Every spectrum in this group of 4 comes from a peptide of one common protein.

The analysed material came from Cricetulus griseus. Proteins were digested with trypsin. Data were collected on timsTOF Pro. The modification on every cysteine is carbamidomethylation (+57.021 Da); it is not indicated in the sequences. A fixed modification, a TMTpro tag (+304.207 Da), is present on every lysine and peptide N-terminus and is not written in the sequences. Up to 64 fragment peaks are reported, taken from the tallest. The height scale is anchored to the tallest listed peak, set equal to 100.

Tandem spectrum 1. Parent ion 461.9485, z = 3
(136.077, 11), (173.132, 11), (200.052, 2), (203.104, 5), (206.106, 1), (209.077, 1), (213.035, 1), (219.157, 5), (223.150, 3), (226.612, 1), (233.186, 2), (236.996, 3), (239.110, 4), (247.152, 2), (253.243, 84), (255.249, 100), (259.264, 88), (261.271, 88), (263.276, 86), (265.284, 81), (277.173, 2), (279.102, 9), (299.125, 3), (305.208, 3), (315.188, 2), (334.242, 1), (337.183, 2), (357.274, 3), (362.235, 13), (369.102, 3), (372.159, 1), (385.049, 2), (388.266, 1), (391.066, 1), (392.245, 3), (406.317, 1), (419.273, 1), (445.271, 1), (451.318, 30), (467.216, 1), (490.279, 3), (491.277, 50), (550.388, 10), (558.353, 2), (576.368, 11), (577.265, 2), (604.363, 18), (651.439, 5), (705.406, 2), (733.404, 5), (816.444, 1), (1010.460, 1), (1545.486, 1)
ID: GEIETVK
How sure: 0.99
Ions assigned: 451.318 is y1; 550.388 is y2; 651.439 is y3; 362.235 is b1; 491.277 is b2; 604.363 is b3; 733.404 is b4; 816.444 is b5-H2O; 334.242 is a1; 576.368 is a3; 705.406 is a4

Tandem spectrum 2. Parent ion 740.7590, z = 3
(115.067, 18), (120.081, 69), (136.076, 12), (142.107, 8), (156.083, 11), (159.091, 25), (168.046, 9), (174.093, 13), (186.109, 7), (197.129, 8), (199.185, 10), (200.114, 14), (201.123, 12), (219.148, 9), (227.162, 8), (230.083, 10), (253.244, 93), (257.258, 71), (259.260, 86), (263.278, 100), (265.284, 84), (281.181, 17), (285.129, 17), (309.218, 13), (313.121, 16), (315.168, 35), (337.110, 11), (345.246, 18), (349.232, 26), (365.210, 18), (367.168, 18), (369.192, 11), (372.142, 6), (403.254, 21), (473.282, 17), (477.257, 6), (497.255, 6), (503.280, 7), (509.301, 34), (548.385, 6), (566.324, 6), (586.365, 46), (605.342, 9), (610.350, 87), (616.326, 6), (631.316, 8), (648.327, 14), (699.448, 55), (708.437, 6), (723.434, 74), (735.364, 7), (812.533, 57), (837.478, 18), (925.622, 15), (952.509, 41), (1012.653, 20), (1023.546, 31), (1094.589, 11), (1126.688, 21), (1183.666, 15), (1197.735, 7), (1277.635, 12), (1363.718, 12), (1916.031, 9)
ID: GFTLNDAANSLLIIAQVR
How sure: 0.99
Ions assigned: 473.282 is y4; 586.365 is y5; 699.448 is y6; 812.533 is y7; 925.622 is y8; 1012.653 is y9; 1126.688 is y10; 1197.735 is y11; 509.301 is b2; 610.350 is b3; 723.434 is b4; 837.478 is b5; 952.509 is b6; 1023.546 is b7; 1094.589 is b8; 1277.635 is b10-H2O; 315.168 is int NSL; 120.081 is imm F

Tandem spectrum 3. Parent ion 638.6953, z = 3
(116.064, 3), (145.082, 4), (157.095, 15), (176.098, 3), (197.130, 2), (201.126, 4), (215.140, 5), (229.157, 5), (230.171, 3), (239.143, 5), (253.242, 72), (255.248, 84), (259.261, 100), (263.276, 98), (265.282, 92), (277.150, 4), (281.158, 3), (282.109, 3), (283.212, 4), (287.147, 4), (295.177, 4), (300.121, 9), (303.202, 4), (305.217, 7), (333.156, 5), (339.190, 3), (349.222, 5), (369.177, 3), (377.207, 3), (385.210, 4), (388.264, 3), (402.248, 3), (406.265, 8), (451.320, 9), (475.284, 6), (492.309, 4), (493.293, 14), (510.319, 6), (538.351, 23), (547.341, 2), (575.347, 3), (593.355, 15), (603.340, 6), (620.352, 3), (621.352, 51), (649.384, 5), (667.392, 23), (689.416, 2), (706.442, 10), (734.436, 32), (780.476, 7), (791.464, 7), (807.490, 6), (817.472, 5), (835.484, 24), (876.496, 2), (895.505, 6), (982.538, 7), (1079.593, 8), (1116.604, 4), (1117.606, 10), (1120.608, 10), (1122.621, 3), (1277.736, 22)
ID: TSQLTPSDLESK
How sure: 0.99
Ions assigned: 451.320 is y1; 538.351 is y2; 667.392 is y3; 780.476 is y4; 895.505 is y5; 982.538 is y6; 1079.593 is y7; 406.265 is b1; 493.293 is b2; 621.352 is b3; 734.436 is b4; 835.484 is b5; 649.384 is y3-H2O; 475.284 is b2-H2O; 603.340 is b3-H2O; 817.472 is b5-H2O; 593.355 is a3; 706.442 is a4; 807.490 is a5; 282.109 is int PSD-H2O; 300.121 is int PSD

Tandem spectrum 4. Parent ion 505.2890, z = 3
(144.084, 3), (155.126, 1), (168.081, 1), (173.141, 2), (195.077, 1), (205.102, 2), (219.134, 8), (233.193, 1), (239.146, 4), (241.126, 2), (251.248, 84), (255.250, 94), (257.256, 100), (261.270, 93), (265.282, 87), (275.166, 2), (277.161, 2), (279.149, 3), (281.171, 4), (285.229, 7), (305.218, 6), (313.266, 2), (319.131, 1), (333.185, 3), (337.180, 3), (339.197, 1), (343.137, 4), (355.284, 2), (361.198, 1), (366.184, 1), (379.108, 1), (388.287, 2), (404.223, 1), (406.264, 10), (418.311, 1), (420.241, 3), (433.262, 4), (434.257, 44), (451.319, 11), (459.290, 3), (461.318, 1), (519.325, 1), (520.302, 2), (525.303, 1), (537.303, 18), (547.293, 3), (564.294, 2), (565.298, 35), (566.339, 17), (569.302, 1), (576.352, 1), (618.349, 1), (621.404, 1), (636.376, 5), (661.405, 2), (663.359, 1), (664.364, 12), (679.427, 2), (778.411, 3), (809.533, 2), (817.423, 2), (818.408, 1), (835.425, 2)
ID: EMVNGLDK
How sure: 0.99
Ions assigned: 451.319 is y1; 566.339 is y2; 679.427 is y3; 434.257 is b1; 565.298 is b2; 664.364 is b3; 778.411 is b4; 835.425 is b5; 275.166 is y2-NH3++; 547.293 is b2-H2O; 817.423 is b5-H2O; 818.408 is b5-NH3; 406.264 is a1; 537.303 is a2; 636.376 is a3

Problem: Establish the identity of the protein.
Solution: Leucine-rich PPR motif-containing protein, mitochondrial (Lrpprc, G3GV47).

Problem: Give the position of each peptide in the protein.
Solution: TSQLTPSDLESK (655-666), GEIETVK (799-805), GFTLNDAANSLLIIAQVR (1098-1115), EMVNGLDK (1162-1169).

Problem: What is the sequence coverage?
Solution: covered=45; length=1392 residues; coverage=3%